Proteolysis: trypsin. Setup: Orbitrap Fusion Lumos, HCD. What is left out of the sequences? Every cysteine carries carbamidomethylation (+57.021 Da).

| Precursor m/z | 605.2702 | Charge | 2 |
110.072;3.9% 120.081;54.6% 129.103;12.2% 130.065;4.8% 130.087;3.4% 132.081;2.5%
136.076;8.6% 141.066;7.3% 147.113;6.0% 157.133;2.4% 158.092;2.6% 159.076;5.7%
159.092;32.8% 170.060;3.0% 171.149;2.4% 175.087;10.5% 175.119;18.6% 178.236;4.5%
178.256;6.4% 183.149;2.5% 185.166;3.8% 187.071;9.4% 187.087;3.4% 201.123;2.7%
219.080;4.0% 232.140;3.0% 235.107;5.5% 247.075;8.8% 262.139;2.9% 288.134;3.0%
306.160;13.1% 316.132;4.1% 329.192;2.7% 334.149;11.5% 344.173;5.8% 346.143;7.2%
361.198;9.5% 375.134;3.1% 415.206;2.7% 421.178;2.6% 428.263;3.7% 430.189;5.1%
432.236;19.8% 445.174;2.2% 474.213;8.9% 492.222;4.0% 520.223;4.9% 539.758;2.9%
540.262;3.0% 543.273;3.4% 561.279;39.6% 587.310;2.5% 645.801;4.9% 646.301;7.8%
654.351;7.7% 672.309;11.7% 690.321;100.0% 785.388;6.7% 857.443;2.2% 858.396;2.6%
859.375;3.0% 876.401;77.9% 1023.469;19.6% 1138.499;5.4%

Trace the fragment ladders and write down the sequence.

Neutral mass 1208.526 Da (precursor m/z 605.2702, 2+).

y ladder from the C-terminus, baseline water + proton = 19.018:
y1 175.119: +156.101 = R
y2 361.198: +186.079 = W
y3 432.236: +71.038 = A
y4 561.279: +129.043 = E
y5 690.321: +129.042 = E
y6 876.401: +186.080 = W
y7 1023.469: +147.068 = F
y8 1138.499: +115.030 = D
Subtracting the last y ion from MH+: 71.03 = A

b series | from N-terminus | start H+ (1.007):
b ion 187.071: +186.064 = a gap, perhaps W, or A + D, or E + G
b ion 520.223: +333.152 = a gap, perhaps F + W

The sequence assigned to this spectrum is ADFWEEAWR, and its computed mass is 1208.525 Da.

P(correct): 99%
Annotation: F immonium = 120.081, y(1)-NH3 = 158.092, a(2) = 159.076, W immonium = 159.092, y(1) = 175.119, b(2) = 187.071, b(3)-H2O = 316.132, y(2)-NH3 = 344.173, y(2) = 361.198, y(3)-NH3 = 415.206, y(6)-NH3++ = 430.189, y(3) = 432.236, int. WEE = 445.174, a(4) = 492.222, b(4) = 520.223, y(4)-H2O = 543.273, y(4) = 561.279, y(5)-H2O = 672.309, y(5) = 690.321, y(6)-H2O = 858.396, y(6)-NH3 = 859.375, y(6) = 876.401, y(7) = 1023.469, y(8) = 1138.499